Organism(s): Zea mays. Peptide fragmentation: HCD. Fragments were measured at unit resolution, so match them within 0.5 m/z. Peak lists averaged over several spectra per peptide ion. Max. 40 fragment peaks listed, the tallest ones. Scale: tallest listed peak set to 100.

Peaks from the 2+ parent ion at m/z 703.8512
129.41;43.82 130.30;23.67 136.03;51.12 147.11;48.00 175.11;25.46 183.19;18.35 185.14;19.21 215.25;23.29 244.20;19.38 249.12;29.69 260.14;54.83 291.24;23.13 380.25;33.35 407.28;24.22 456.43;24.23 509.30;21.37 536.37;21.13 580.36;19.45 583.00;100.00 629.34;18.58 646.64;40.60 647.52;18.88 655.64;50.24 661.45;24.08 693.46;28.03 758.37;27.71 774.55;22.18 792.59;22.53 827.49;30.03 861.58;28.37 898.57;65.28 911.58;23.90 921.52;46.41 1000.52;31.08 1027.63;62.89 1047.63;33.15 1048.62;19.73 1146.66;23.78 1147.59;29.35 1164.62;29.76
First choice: LEHEAYQEFLK 99%
Share of listed intensity explained: 51%; Cleavages seen: 8 of 10
Ions assigned:
Y immonium	136.03
y1	147.11
a2	215.25
y2	260.14
b3	380.25
y3	407.28
b4	509.30
y4	536.37
b5	580.36
y9^2+	583.00
y6	827.49
y7	898.57
b8	1000.52
y8	1027.63
y9-18	1146.66
b9	1147.59
y9	1164.62